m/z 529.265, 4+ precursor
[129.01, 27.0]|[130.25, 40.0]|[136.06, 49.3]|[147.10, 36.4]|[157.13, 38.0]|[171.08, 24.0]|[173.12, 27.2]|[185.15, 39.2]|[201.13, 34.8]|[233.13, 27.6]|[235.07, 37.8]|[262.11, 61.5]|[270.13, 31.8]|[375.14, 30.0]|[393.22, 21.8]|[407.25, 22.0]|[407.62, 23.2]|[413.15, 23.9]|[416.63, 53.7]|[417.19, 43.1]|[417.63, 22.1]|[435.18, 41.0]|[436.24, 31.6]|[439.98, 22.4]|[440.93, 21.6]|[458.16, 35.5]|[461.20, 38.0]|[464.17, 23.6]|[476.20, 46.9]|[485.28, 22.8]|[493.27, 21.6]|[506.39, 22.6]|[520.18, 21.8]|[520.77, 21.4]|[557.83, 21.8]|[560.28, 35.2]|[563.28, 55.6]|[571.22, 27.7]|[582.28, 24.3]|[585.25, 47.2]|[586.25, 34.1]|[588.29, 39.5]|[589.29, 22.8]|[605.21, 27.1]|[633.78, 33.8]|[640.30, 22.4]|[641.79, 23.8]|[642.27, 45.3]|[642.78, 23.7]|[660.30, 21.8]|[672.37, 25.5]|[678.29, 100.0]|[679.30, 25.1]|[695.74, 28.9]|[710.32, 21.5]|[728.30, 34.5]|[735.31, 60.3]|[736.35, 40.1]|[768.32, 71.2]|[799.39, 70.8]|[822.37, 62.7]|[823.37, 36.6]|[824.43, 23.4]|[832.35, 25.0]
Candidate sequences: {"ALIHFKEEAENPGDSTLDK": "near certain, 99%"}
Calculated monoisotopic mass: 2113.0328 Da
Share of listed intensity explained: 37%
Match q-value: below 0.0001
From protein: Thioredoxin domain (Tery_2864, Q110N7)
Location: 188-206
Precursor neutral mass: 2113.031 Da
Marked peaks:
147.10 → y1
157.13 → a2
185.15 → b2
262.11 → y2
270.13 → a3
375.14 → y3
407.25 → a4
417.19 → b4-H2O or y8^2
435.18 → b4
476.20 → y4
520.18 → b9^2
563.28 → y5
582.28 → b5
585.25 → b10^2
642.27 → b11^2
660.30 → y6-H2O
678.29 → y6
679.30 → y6 M+1
735.31 → y7
832.35 → y8

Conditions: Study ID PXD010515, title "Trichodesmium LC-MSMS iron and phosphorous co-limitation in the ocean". The specimen is from Trichodesmium erythraeum IMS101. The digest was prepared with trypsin. Instrument: Orbitrap Fusion. Fragment m/z values are accurate only to about 0.5.